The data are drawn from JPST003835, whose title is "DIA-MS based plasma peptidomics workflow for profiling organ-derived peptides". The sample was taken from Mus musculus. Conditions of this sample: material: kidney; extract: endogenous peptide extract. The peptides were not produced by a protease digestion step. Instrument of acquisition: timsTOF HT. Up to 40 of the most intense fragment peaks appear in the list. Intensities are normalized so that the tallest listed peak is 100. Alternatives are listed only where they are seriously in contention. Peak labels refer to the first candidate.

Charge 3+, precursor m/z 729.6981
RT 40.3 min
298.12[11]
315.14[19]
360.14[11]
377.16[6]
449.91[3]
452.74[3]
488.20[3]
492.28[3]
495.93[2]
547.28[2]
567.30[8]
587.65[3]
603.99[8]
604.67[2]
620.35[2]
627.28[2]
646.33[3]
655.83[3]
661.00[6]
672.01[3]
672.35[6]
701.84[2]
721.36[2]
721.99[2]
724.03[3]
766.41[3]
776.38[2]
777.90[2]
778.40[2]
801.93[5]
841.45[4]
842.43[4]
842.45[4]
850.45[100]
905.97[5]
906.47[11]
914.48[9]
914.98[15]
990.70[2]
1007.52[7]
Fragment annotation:
315.14 → WQ internal
360.14 → b2
452.74 → y7²⁺
488.20 → b3
492.28 → y4
567.30 → y14³⁺
620.35 → y5
672.01 → y16³⁺
672.35 → y16³⁺ iso1
701.84 → b11-H2O²⁺
724.03 → precursor-NH3³⁺
766.41 → y12²⁺
801.93 → y13²⁺
841.45 → y14-H2O²⁺
850.45 → y14²⁺
905.97 → y15-NH3²⁺
906.47 → y15-NH3²⁺ iso1
914.48 → y15²⁺
914.98 → y15²⁺ iso1
1007.52 → y16²⁺
Top hit: [+42.0106]-MWQPATERLQHFQTMLK
Probability: 0.99
Error: -1.8 ppm; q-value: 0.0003; Protein: PTB-containing, cubilin and LRP1-interacting protein (Pid1, Q3UBG2); Protein positions: 1-17; Organism: Mus musculus; Order not fixed by the main ion series: T6-Q10, H11-F12, T14-K17